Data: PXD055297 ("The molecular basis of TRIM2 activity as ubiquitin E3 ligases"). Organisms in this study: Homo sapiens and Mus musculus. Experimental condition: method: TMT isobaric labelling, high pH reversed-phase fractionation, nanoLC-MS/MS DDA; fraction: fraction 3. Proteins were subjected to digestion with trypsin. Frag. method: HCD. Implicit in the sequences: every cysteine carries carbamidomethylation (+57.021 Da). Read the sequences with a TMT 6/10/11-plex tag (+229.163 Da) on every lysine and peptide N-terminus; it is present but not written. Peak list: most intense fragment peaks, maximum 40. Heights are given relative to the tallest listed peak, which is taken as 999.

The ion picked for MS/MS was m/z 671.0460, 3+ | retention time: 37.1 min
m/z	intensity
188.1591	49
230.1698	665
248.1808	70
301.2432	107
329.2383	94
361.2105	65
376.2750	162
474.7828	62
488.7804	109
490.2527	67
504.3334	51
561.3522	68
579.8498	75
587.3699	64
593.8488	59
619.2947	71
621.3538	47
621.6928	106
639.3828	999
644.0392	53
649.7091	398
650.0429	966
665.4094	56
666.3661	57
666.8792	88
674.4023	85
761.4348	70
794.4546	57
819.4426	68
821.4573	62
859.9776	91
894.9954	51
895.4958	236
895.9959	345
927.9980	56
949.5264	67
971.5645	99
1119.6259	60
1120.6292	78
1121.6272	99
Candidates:
* MEEKPLSSM(ox)QK, probability 90%
Formula: C78[13C]12H154N17[15N]3O26S2
Bonds covered: 7 of 10
Source protein: Golgi integral membrane protein 4 (Golim4, Q8BXA1)
Organism: Mus musculus
Measured neutral mass: 2010.116 Da
What each peak is: whole tag 230.1698, b1 361.2105, y1 376.2750, b4(2+) 488.7804, b2 490.2527, y2 504.3334, y3-CH4SO 587.3699, b6(2+) 593.8488, b3 619.2947, prec-CH4SO(3+) 649.7091, y4-CH4SO 674.4023, y9(2+) 761.4348, y7-CH4SO 971.5645